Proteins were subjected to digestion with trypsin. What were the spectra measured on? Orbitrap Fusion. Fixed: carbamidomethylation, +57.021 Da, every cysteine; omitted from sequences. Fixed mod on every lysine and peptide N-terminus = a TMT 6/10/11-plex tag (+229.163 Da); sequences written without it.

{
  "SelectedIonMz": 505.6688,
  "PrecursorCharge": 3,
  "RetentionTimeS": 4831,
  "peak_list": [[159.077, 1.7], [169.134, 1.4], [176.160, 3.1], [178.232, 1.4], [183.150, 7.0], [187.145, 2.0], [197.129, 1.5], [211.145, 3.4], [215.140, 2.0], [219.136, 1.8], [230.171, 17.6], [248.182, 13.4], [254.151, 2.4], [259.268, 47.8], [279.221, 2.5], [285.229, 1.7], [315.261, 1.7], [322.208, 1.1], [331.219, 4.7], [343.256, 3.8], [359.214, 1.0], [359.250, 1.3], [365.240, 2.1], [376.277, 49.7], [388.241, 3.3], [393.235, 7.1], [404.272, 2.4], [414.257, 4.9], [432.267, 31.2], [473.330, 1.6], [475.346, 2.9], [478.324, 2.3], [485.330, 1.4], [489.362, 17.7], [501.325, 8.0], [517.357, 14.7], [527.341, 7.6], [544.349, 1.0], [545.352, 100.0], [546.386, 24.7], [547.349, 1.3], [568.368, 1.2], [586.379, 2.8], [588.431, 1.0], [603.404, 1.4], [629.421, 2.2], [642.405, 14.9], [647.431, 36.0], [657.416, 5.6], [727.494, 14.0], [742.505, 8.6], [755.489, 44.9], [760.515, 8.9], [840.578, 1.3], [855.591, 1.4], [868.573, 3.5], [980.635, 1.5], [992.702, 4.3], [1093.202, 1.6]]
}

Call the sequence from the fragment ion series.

The precursor at m/z 505.6688, charge 3+, has a neutral mass of 1513.985 Da.

y series, reading in from the C-terminus, initial value water plus a proton (19.018):
y1 376.277: +357.259 = K(+229.16)
y2 489.362: +113.085 = L/I
y3 546.386: +57.024 = G
y4 647.431: +101.045 = T
y5 760.515: +113.084 = L/I
Interval from the last y ion to the full peptide (MH+): 754.48 = a gap, not read here

b ladder from the N-terminus, baseline proton = 1.007:
b1 331.219: +330.212 = T with the terminal +229.16
b2 432.267: +101.048 = T
b3 545.352: +113.085 = L/I
b4 642.405: +97.053 = P
b5 755.489: +113.084 = L/I
b6 868.573: +113.084 = L/I

The matched peptide is TTIPILTGIK, calculated mass 1513.985 Da. The steps do not tell L from I, so the letters chosen there are not shown by the ladders.

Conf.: secure
Fragment ions: {"y1": 376.28, "y2": 489.36, "y3": 546.39, "y4": 647.43, "y5": 760.52, "b1": 331.22, "b2": 432.27, "b3": 545.35, "b4": 642.41, "b5": 755.49, "b6": 868.57, "y1-NH3": 359.25, "y4-H2O": 629.42, "y5-H2O": 742.51, "y6-H2O": 855.59, "b2-H2O": 414.26, "b3-H2O": 527.34, "a2": 404.27, "a3": 517.36, "a5": 727.49, "a6": 840.58, "int(TG)": 159.08, "int(IP-CO)": 183.15, "int(TI-CO)": 187.15, "int(TI-H2O)": 197.13, "int(IP)": 211.15, "int(TI)": 215.14, "intact tag": 230.17}